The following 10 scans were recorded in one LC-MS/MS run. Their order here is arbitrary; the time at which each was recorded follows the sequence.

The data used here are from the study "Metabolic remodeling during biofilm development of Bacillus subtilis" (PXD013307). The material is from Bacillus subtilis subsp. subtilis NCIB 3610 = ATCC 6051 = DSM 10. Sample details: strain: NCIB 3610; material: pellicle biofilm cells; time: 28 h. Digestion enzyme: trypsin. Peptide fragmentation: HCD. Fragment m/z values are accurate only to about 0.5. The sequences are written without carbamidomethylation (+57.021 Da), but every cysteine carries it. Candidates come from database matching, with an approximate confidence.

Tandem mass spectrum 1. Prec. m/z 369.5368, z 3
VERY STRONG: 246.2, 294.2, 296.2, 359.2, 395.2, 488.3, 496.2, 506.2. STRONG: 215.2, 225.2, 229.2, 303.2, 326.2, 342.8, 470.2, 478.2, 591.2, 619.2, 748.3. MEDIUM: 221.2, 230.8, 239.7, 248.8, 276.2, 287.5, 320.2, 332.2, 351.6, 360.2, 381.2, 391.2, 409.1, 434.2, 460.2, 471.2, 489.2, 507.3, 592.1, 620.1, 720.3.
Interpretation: YREGLEIAR (confidence 99%)
Fragment annotation:
- y2 +AR, 246.2
- y3 +I, 359.2
- y4 +E, 488.3
- b2 +YR, 320.2
- b3^2 +E, 225.2
- b4 +G, 506.2
- b5 +L, 619.2
- b6 +E, 748.3
- y2-NH3, 229.2
- y3+i, 360.2
- y4+i, 489.2
- b4+i, 507.3
- b5+i, 620.1
Elution time: 24.8 minutes

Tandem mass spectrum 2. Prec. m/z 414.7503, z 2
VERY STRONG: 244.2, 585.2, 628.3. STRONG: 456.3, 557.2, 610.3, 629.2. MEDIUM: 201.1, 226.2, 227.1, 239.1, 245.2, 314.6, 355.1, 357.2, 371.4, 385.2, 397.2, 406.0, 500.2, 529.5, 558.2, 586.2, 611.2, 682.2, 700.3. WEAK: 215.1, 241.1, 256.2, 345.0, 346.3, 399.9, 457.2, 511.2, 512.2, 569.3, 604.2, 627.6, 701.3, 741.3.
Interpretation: SIVREPK (confidence 99%)
Fragment annotation:
- y2 +PK, 244.2
- y5 +VRE, 628.3
- y5^2, 314.6
- y6 +I, 741.3
- y6^2, 371.4
- b2 +SI, 201.1
- b4 +VR, 456.3
- b5 +E, 585.2
- b6 +P, 682.2
- y2-H2O, 226.2
- y3-H2O, 355.1
- y4-H2O, 511.2
- y4-NH3, 512.2
- y5-H2O, 610.3
- prec-H2O^2, 406.0
- b4+i, 457.2
- b5+i, 586.2
- y5+i, 629.2
Elution time: 18.3 minutes

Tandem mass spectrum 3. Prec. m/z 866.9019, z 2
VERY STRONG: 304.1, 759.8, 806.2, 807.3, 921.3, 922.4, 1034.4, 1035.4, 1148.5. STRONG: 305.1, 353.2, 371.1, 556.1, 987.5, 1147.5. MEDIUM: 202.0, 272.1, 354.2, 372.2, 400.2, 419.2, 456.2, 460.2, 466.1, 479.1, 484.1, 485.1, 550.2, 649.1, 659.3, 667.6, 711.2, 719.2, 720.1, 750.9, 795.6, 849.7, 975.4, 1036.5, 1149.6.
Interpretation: GSAPSWLLDSYHDER (confidence 99%)
Fragment annotation:
- y2 +ER, 304.1
- y3 +D, 419.2
- y4 +H, 556.1
- y5 +Y, 719.2
- y6 +S, 806.2
- y7 +D, 921.3
- y8 +L, 1034.4
- y9 +L, 1147.5
- y10^2 +W, 667.6
- y12^2 +PS, 759.8
- b5, 400.2
Elution time: 39.6 minutes

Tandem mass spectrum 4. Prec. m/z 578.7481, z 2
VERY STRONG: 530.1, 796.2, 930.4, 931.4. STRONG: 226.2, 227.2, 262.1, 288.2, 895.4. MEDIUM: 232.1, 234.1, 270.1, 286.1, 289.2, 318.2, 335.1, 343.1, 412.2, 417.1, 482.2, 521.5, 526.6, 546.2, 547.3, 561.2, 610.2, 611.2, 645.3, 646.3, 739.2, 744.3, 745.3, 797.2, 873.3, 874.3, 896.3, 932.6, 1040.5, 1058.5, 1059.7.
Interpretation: TCVGEQFCR (confidence 99%)
Fragment annotation:
- y2 +CR, 335.1
- y3 +F, 482.2
- y4 +Q, 610.2
- y5 +E, 739.2
- y6 +G, 796.2
- y7 +V, 895.4
- b2 +TC, 262.1
- y2-NH3, 318.2
- b3-H2O, 343.1
- a2, 234.1
- y4+i, 611.2
- y6+i, 797.2
- y7+i, 896.3
Elution time: 23.8 minutes

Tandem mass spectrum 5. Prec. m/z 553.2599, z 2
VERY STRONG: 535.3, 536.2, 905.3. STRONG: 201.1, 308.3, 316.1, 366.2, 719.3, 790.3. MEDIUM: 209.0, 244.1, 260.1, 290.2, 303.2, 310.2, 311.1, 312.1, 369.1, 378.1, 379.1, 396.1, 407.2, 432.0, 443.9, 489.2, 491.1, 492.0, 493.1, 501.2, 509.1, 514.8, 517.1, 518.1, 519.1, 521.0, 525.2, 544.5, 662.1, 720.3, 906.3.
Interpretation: SIDAGTEEQR (confidence 99%)
Fragment annotation:
- y2 +QR, 303.2
- y6, 719.3
- y7 +A, 790.3
- y8 +D, 905.3
- b2 +SI, 201.1
- b3 +D, 316.1
- b4-H2O, 369.1
- prec-H2O^2, 544.5
- y6+i, 720.3
- y8+i, 906.3
Elution time: 17.5 minutes

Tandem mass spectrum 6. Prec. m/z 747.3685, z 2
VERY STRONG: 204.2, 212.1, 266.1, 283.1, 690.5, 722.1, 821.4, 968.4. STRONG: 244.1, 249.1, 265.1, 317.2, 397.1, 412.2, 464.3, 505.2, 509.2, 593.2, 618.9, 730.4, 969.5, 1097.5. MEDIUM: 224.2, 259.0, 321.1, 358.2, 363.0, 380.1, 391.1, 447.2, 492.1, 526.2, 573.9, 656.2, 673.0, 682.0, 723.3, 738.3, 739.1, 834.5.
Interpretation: NPANEFVEEFIGK (confidence 99%)
Fragment annotation:
- y2 +GK, 204.2
- y3 +I, 317.2
- y4 +F, 464.3
- y5 +E, 593.2
- y6 +E, 722.1
- y7 +V, 821.4
- y8 +F, 968.4
- y9 +E, 1097.5
- y12^2 +PAN, 690.5
- b2 +NP, 212.1
- b3 +A, 283.1
- b4 +N, 397.1
- b5 +E, 526.2
- y4-NH3, 447.2
- b3-H2O, 265.1
- b3-NH3, 266.1
- b4-NH3, 380.1
- b5-NH3, 509.2
- b6-NH3, 656.2
- prec-H2O^2, 738.3
- y6+i, 723.3
- y8+i, 969.5
Elution time: 52.8 minutes

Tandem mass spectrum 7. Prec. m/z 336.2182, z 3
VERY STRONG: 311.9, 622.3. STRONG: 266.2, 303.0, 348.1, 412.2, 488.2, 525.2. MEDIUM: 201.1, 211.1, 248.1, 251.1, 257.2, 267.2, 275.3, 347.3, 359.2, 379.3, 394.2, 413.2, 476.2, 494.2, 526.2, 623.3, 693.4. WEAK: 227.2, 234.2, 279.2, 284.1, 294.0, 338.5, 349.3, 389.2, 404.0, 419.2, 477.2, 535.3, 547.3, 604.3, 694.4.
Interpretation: SLLAPLHKK (confidence 99%)
Fragment annotation:
- y2 +KK, 275.3
- y3 +H, 412.2
- y4 +L, 525.2
- y5 +P, 622.3
- y5^2, 311.9
- y6 +A, 693.4
- y6^2, 347.3
- y7^2 +L, 404.0
- b2 +SL, 201.1
- y3-H2O, 394.2
- y3+i, 413.2
- y4+i, 526.2
- y5+i, 623.3
- y6+i, 694.4
Elution time: 24.1 minutes

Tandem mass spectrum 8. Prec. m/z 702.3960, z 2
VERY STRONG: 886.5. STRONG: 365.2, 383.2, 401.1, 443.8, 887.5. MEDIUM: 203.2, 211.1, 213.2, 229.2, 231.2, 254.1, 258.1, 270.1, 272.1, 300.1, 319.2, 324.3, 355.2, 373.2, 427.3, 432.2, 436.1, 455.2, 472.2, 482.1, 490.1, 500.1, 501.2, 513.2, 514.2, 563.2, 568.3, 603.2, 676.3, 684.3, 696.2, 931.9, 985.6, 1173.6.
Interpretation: ETSTVPIIMLTAK (confidence 99%)
Fragment annotation:
- y3 +TAK, 319.2
- y4 +L, 432.2
- y5 +M, 563.2
- y6 +I, 676.3
- y8 +PI, 886.5
- y8^2, 443.8
- y9 +V, 985.6
- y11 +ST, 1173.6
- b2 +ET, 231.2
- b2-H2O, 213.2
- b3-H2O, 300.1
- b4-H2O, 401.1
- b5-H2O, 500.1
- a2, 203.2
- a5, 490.1
- y8+i, 887.5
Elution time: 49.7 minutes

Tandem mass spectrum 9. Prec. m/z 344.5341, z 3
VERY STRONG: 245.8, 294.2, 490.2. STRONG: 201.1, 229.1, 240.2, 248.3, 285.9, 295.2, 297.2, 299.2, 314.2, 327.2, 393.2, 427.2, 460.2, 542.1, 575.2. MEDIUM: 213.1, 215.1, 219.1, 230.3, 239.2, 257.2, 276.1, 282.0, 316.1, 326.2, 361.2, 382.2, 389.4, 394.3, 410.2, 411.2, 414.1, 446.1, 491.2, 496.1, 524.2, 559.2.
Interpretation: KQGLDPVFK (confidence 99%)
Fragment annotation:
- y2 +FK, 294.2
- y3 +V, 393.2
- y4 +P, 490.2
- y4^2, 245.8
- b2 +KQ, 257.2
- b3 +G, 314.2
- b4 +L, 427.2
- b5 +D, 542.1
- b2-H2O, 239.2
- b5-H2O, 524.2
- y3+i, 394.3
- y4+i, 491.2
Elution time: 27.8 minutes

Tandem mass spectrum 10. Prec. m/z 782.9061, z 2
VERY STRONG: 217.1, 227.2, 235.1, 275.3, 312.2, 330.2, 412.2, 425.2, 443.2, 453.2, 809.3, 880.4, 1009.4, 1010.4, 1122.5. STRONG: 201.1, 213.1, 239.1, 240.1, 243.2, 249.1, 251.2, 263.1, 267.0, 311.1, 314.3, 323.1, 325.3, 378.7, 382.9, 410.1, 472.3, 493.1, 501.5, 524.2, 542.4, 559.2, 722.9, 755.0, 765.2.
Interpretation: LISELEASYFHQK (confidence 99%)
Fragment annotation:
- y3 +HQK, 412.2
- y4 +F, 559.2
- y6 +SY, 809.3
- y7 +A, 880.4
- y8 +E, 1009.4
- y9 +L, 1122.5
- b2 +LI, 227.2
- b3 +S, 314.3
- b4 +E, 443.2
- b4-H2O, 425.2
Elution time: 39.2 minutes